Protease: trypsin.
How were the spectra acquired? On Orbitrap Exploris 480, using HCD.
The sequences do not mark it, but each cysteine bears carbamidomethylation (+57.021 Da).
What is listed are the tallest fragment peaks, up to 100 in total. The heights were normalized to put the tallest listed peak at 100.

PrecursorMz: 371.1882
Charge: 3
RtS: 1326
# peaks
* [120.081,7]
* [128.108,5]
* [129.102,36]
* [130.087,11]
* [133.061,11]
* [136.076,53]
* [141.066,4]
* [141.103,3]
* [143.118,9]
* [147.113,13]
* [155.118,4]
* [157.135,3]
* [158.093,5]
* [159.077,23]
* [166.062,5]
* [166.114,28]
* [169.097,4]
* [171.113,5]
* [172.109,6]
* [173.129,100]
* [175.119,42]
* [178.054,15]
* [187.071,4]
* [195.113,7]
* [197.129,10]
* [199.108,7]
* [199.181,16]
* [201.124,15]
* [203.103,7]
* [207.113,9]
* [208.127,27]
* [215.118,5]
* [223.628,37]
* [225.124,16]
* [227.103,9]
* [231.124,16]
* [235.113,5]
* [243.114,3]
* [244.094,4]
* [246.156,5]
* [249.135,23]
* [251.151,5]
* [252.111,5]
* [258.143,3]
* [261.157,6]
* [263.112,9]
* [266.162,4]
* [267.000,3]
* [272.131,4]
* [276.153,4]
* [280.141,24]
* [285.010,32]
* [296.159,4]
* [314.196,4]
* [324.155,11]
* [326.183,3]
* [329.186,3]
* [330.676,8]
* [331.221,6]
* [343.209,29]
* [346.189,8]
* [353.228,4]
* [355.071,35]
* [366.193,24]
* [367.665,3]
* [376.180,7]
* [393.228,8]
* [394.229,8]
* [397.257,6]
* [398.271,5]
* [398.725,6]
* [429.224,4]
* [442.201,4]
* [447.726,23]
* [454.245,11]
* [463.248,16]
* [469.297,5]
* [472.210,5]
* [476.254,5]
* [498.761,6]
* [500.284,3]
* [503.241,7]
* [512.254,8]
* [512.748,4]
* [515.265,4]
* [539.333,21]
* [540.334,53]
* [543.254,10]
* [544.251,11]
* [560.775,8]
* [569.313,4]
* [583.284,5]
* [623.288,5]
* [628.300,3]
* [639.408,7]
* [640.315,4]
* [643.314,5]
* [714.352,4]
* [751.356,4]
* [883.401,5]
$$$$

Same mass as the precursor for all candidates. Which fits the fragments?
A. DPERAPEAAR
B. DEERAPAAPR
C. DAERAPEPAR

Choose C, DAERAPEPAR.

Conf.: very high
Interpreted peaks: 158.09 is y1-NH3, 159.08 is a2, 172.11 is y3++, 175.12 is y1, 187.07 is b2, 246.16 is y2, 272.13 is b5++, 276.15 is y5-H2O++, 326.18 is y3-NH3, 343.21 is y3, 398.73 is y7++, 454.25 is y4-H2O, 463.25 is y8++, 472.21 is b4, 498.76 is y9++, 543.25 is b5, 569.31 is y5, 623.29 is b6-NH3, 640.32 is b6